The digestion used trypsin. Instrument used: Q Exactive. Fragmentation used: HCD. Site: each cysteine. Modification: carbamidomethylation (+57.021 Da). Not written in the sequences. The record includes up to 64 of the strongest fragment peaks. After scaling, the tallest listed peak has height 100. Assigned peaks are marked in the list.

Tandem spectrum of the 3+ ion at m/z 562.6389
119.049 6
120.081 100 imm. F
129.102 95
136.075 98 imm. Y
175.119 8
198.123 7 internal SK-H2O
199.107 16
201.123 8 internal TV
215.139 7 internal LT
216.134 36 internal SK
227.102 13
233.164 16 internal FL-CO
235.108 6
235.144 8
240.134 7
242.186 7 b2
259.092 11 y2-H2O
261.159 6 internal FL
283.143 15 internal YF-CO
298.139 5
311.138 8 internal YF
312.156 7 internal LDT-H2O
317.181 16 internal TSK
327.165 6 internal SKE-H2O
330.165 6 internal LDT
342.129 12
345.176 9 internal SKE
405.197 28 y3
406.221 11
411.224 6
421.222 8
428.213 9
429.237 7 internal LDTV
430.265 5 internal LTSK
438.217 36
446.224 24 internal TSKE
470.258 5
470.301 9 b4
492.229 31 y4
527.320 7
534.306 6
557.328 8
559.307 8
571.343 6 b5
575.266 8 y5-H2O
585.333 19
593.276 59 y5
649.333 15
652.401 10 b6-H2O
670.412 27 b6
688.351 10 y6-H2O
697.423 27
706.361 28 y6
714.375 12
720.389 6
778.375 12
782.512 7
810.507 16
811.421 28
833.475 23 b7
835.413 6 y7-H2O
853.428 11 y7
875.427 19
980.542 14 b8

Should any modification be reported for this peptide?
No, none.

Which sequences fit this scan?
1. IKLDTVYFLTSKEE (prob. 98%)
Apparently also in the isolation window: KVGIELGIPEDIVM[Oxidation]R/3 at m/z 562.32, with 175.119 -> y1 | 421.222 -> y3 | 527.320 -> b5 | 534.306 -> y4 | 649.333 -> y5 | 697.423 -> b7 | 778.375 -> y6 | 810.507 -> b8 | 875.427 -> y7